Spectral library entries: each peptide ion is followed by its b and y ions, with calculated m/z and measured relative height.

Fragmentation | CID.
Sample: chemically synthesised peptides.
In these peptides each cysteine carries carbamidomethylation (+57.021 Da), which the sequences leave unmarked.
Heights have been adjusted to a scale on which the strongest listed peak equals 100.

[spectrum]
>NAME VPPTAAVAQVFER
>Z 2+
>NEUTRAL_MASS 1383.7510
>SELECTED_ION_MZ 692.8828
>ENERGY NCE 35
idx, mass, relative abundance %, annotation
1, 395.229, 1, b_4
2, 451.230, 4, y_3
3, 466.266, 5, b_5
4, 495.772, 1, y_9 2+
5, 537.303, 7, b_6
6, 550.298, 3, y_4
7, 594.822, 18, y_11 2+
8, 636.372, 10, b_7
9, 643.349, 100, y_12 2+
10, 678.357, 6, y_5
11, 707.409, 3, b_8
12, 749.394, 14, y_6
13, 835.467, 2, b_9
14, 848.462, 9, y_7
15, 919.500, 13, y_8
16, 934.536, 3, b_10
17, 990.537, 4, y_9
18, 1081.604, 1, b_11
19, 1091.584, 2, y_10
20, 1188.637, 39, y_11
21, 1210.647, 1, b_12

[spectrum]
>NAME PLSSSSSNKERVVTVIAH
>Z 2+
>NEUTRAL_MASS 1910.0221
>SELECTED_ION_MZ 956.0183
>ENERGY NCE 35
idx, mass, relative abundance %, annotation
1, 340.198, 9, y_3
2, 385.208, 2, b_4
3, 439.266, 3, y_4
4, 540.314, 9, y_5
5, 636.831, 2, b_12 2+
6, 639.382, 2, y_6
7, 646.304, 1, b_7
8, 686.365, 9, b_13 2+
9, 720.402, 1, y_13 2+
10, 736.889, 7, b_14 2+
11, 738.451, 4, y_7
12, 763.918, 6, y_14 2+
13, 786.423, 29, b_15 2+
14, 807.434, 4, y_15 2+
15, 842.965, 57, b_16 2+
16, 850.950, 8, y_16 2+
17, 878.484, 100, b_17 2+
18, 888.442, 6, b_9
19, 894.552, 4, y_8
20, 907.492, 7, y_17 2+
21, 1017.485, 3, b_10
22, 1023.595, 6, y_9
23, 1151.690, 2, y_10
24, 1173.586, 5, b_11
25, 1265.732, 1, y_11
26, 1272.654, 5, b_12
27, 1352.765, 2, y_12
28, 1371.723, 20, b_13
29, 1439.797, 2, y_13
30, 1472.770, 4, b_14
31, 1571.839, 22, b_15
32, 1684.923, 17, b_16
33, 1755.960, 21, b_17

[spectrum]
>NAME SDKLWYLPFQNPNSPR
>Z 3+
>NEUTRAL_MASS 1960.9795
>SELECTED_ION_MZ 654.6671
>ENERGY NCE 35
idx, mass, relative abundance %, annotation
1, 272.172, 6, y_2
2, 285.653, 8, y_5 2+
3, 331.161, 2, b_3
4, 342.675, 3, y_6 2+
5, 359.204, 4, y_3
6, 397.198, 3, b_6 2+
7, 406.704, 6, y_7 2+
8, 444.245, 5, b_4
9, 453.740, 10, b_7 2+
10, 473.247, 4, y_4
11, 502.266, 7, b_8 2+
12, 528.765, 100, y_9 2+
13, 570.299, 42, y_5
14, 575.800, 18, b_9 2+
15, 585.307, 56, y_10 2+
16, 630.325, 25, b_5
17, 639.830, 34, b_10 2+
18, 666.838, 14, y_11 2+
19, 684.342, 27, y_6
20, 696.851, 28, b_11 2+
21, 759.878, 10, y_12 2+
22, 793.388, 32, b_6
23, 802.399, 3, b_13 2+
24, 812.401, 11, y_7
25, 816.420, 5, y_13 2+
26, 845.915, 7, b_14 2+
27, 880.468, 3, y_14 2+
28, 894.441, 15, b_15 2+
29, 906.472, 69, b_7
30, 959.469, 4, y_8
31, 1056.522, 17, y_9
32, 1150.593, 3, b_9
33, 1278.652, 2, b_10
34, 1392.695, 3, b_11

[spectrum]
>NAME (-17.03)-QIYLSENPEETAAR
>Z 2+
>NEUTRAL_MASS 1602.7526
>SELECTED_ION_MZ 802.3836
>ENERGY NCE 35
idx, mass, relative abundance %, annotation
1, 246.156, 2, y_2
2, 317.193, 6, y_3
3, 387.193, 4, y_7 2+
4, 388.187, 16, b_3
5, 418.241, 22, y_4
6, 444.215, 2, y_8 2+
7, 501.271, 55, b_4
8, 508.736, 4, y_9 2+
9, 547.283, 6, y_5
10, 552.252, 4, y_10 2+
11, 588.303, 23, b_5
12, 608.794, 12, y_11 2+
13, 676.326, 9, y_6
14, 690.326, 36, y_12 2+
15, 717.345, 17, b_6
16, 746.868, 6, y_13 2+
17, 773.379, 100, y_7
18, 831.388, 28, b_7
19, 887.422, 68, y_8
20, 928.441, 17, b_8
21, 1016.464, 34, y_9
22, 1057.484, 10, b_9
23, 1103.496, 60, y_10
24, 1186.526, 14, b_10
25, 1216.580, 1, y_11
26, 1287.574, 5, b_11
27, 1358.611, 2, b_12
28, 1429.648, 7, b_13
29, 1492.728, 2, y_13

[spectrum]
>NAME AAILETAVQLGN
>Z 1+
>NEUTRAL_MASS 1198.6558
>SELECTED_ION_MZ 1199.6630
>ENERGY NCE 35
idx, mass, relative abundance %, annotation
1, 530.293, 1, y_5
2, 599.340, 2, b_6
3, 670.377, 11, b_7
4, 702.378, 3, y_7
5, 769.445, 37, b_8
6, 831.421, 2, y_8
7, 897.504, 41, b_9
8, 944.505, 2, y_9
9, 1010.588, 100, b_10
10, 1067.609, 37, b_11

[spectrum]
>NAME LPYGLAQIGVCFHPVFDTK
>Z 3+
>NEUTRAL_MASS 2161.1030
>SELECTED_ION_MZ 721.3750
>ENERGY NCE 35
idx, mass, relative abundance %, annotation
1, 248.160, 12, y_2
2, 374.207, 1, b_3
3, 431.229, 3, b_4
4, 510.256, 1, y_4
5, 544.313, 3, b_5
6, 575.771, 2, y_9 2+
7, 615.350, 3, b_6
8, 625.305, 2, y_10 2+
9, 653.816, 9, y_11 2+
10, 706.377, 11, y_6
11, 710.358, 5, y_12 2+
12, 728.874, 1, b_13 2+
13, 743.409, 5, b_7
14, 774.387, 2, y_13 2+
15, 809.906, 18, y_14 2+
16, 826.935, 3, b_15 2+
17, 843.436, 4, y_7
18, 856.493, 4, b_8
19, 866.448, 4, y_15 2+
20, 894.959, 19, y_16 2+
21, 900.469, 1, b_16 2+
22, 913.514, 3, b_9
23, 957.982, 100, b_17 2+
24, 976.490, 25, y_17 2+
25, 990.504, 3, y_8
26, 1008.506, 2, b_18 2+
27, 1012.583, 3, b_10
28, 1025.017, 4, y_18 2+
29, 1150.535, 3, y_9
30, 1172.613, 3, b_11
31, 1306.625, 2, y_11
32, 1319.682, 2, b_12
33, 1456.741, 1, b_13

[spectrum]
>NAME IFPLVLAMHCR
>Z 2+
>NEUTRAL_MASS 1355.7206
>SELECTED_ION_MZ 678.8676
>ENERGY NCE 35
idx, mass, relative abundance %, annotation
1, 261.160, 2, b_2
2, 335.150, 3, y_2
3, 358.213, 1, b_3
4, 471.297, 2, b_4
5, 472.209, 9, y_3
6, 548.791, 100, y_9 2+
7, 570.365, 5, b_5
8, 603.249, 11, y_4
9, 622.326, 10, y_10 2+
10, 674.286, 7, y_5
11, 754.486, 3, b_7
12, 787.370, 14, y_6
13, 885.527, 3, b_8
14, 886.439, 7, y_7
15, 999.523, 2, y_8
16, 1022.586, 3, b_9
17, 1096.575, 12, y_9
18, 1182.616, 1, b_10

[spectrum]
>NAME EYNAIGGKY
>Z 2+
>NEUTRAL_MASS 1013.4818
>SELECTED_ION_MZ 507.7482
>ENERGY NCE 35
idx, mass, relative abundance %, annotation
1, 182.081, 10, y_1
2, 293.113, 2, b_2
3, 310.176, 4, y_2
4, 361.695, 1, y_7 2+
5, 367.198, 10, y_3
6, 407.156, 2, b_3
7, 417.211, 2, b_8 2+
8, 424.219, 100, y_4
9, 478.193, 4, b_4
10, 537.303, 26, y_5
11, 591.277, 6, b_5
12, 608.340, 7, y_6
13, 705.320, 1, b_7
14, 722.383, 8, y_7
15, 833.415, 8, b_8